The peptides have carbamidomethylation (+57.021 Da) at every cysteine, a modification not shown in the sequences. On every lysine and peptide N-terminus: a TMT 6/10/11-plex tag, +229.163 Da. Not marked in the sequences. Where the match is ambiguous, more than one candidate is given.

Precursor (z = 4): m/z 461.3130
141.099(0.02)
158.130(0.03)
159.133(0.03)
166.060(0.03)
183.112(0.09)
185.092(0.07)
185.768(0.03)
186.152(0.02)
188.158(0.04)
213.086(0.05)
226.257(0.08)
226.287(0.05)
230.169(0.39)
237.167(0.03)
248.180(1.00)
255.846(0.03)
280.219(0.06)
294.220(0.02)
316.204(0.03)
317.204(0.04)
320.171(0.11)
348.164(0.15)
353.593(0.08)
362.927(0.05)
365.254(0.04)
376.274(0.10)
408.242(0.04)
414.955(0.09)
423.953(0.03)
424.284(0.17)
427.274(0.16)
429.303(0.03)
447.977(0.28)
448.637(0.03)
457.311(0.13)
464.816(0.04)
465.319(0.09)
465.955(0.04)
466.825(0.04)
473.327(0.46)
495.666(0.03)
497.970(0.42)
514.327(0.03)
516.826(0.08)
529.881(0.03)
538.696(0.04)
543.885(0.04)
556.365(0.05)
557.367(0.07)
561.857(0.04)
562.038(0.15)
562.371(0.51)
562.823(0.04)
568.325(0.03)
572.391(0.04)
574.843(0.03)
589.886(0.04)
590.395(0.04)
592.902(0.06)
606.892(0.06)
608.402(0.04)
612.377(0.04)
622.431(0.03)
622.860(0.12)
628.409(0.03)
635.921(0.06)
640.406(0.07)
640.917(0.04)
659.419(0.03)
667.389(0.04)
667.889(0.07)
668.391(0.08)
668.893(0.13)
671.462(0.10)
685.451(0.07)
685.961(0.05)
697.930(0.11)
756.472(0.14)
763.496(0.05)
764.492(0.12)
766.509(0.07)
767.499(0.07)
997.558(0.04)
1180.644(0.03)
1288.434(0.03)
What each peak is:
- y1, 376.274
- y2, 473.327
- y2++, 237.167
- y3, 572.391
- y4, 659.419
- y5, 756.472
- y6++, 557.367
- y7++, 592.902
- y8++, 628.409
- b1++, 294.220
- b3++, 365.254
- b4++, 543.885
- b4+++, 362.927
- b6++, 635.921
- b6+++, 424.284
- b7++, 685.451
- b7+++, 457.311
- intact tag, 230.169
Ranking:
  KAAKPSVPK 99%
Modified residues: only the fixed ones
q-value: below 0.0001
Source protein: Histone H1.10 (H1-10, Q92522)
Protein's organism: Homo sapiens
Measured neutral mass: 1841.223 Da
Order taken from the database: none

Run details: Organism of origin: Homo sapiens. Digested with trypsin. Acquisition: HCD on Orbitrap Fusion.